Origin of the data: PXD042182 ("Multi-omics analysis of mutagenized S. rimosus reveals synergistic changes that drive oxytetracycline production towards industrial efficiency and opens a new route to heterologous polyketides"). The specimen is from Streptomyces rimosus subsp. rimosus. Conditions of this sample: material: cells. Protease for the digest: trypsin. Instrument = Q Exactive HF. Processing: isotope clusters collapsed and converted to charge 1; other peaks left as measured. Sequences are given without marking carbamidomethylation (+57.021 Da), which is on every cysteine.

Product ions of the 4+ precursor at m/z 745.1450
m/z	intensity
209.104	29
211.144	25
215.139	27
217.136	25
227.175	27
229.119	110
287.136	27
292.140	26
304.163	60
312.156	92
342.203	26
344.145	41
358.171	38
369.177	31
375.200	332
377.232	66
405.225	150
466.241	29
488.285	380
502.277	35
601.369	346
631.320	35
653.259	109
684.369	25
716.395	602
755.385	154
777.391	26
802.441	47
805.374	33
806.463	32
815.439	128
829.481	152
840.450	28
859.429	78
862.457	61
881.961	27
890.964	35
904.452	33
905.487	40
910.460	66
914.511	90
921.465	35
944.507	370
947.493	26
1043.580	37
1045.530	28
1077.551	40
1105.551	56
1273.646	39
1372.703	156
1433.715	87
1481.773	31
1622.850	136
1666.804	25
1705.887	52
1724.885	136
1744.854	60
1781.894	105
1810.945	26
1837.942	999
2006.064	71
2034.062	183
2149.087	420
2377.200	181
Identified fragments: 211.14 -> b2 | 215.14 -> int(LT) | 227.18 -> int(LL) | 229.12 -> int(DL) | 287.14 -> y2-NH3 | 292.14 -> int(PGH) | 304.16 -> y2 | 312.16 -> int(PVD) | 342.20 -> int(LDL) | 344.15 -> int(DLD) | 358.17 -> y3-NH3 | 369.18 -> int(GPVD) | 375.20 -> y3 | 377.23 -> a4 | 405.23 -> b4 | 488.29 -> y4 | 502.28 -> b5 | 601.37 -> y5 | 716.40 -> y6 | 755.39 -> b14²⁺ | 815.44 -> b8 | 829.48 -> y7 | 862.46 -> b16²⁺ | 881.96 -> b17-H2O²⁺ | 890.96 -> b17²⁺ | 910.46 -> b18-H2O²⁺ | 914.51 -> b9 | 944.51 -> y8 | 1043.58 -> y9 | 1273.65 -> b12 | 1372.70 -> b13 | 1622.85 -> b15 | 1705.89 -> b16-H2O | 1837.94 -> b18 | 2006.06 -> a20 | 2034.06 -> b20 | 2149.09 -> b21 | 2377.20 -> b23
Call: LPGHPVDVVCQAVHLTGGPVDLDLLAER (confidence 0.99)
Mods: only the fixed ones; Elemental formula: C131H213N37O40S; Calculated monoisotopic mass: 2976.5491 Da; Error: +0.6 ppm; Share of listed intensity explained: 83%; Cleavages seen: 20 of 27; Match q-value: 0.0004; Source protein: Linear gramicidin synthase subunit D (lgrD7, A0ABY3ZC86); Location: 53-80; Organism: Streptomyces rimosus; Order taken from the database: L1-P2, G3-H4, V6-V8, C10-A12, E27-R28